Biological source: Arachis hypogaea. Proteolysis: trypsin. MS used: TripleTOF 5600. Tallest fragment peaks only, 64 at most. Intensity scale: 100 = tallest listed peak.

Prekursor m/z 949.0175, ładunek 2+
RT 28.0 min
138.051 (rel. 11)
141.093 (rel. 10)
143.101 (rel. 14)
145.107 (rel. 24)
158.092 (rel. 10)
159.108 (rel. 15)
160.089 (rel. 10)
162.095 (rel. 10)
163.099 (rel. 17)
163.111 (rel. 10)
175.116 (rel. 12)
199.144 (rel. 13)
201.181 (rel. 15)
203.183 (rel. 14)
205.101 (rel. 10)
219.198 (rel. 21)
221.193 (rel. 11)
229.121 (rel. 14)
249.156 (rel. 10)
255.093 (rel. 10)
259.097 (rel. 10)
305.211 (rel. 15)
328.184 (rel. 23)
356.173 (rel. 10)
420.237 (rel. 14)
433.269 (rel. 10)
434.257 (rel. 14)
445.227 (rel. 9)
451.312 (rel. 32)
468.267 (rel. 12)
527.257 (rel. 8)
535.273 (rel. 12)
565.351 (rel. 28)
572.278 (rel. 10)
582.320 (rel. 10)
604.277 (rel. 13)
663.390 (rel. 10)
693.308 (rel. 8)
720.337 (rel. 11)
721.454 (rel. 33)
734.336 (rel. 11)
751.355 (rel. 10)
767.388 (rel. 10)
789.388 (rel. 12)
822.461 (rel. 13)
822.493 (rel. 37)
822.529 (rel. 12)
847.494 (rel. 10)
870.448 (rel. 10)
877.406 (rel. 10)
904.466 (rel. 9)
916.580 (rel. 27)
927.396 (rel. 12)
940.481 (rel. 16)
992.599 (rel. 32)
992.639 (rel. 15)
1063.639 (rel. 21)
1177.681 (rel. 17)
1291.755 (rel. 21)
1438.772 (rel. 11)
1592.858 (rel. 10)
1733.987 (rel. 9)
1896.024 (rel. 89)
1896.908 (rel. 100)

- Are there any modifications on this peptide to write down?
  Yes. On the peptide: an iTRAQ 8-plex tag on K15.

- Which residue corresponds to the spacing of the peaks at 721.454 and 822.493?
  Measured gap 101.039 versus residue mass 101.048: a match to threonine (T).

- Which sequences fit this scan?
  LDVMFNNAGITGVNK[+304.2054] (high)

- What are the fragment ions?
  822.493 -> y5; 721.454 -> y4; 451.312 -> y1; 992.599 -> y7; 565.351 -> y2; 328.184 -> b3; 1063.639 -> y8; 1177.681 -> y9; 940.481 -> p-NH3²⁺; 305.211 -> intact tag; 229.121 -> b2; 720.337 -> b6; 1438.772 -> y11

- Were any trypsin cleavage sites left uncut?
  It has none.

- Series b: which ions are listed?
  b2, b3 and b6.